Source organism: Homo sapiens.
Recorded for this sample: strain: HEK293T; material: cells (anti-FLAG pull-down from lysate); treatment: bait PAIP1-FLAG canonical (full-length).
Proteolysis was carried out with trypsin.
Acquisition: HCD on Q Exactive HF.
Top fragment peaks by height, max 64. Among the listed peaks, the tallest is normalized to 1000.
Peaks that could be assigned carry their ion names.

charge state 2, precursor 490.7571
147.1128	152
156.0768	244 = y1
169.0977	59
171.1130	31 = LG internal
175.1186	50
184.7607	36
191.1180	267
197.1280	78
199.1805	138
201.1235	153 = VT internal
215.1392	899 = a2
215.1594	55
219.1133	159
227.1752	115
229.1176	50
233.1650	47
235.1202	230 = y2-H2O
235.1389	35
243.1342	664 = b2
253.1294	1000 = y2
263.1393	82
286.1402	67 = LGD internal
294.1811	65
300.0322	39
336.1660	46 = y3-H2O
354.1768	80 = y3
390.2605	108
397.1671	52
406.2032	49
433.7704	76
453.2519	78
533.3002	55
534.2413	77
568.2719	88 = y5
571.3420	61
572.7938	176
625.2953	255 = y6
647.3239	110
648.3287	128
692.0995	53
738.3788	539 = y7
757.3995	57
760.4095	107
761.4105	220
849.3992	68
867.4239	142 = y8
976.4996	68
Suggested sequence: IELGDVTPH
ID confidence: 99%
Competing matches: none
Mods: none
Formula: C43H69N11O15
Monoisotopic mass: 979.4975 Da
Explained intensity: 60%
Bond coverage: 7 of 8
From protein: N-alpha-acetyltransferase 50 (NAA50, Q9GZZ1)
Specificity: one end was not made by the enzyme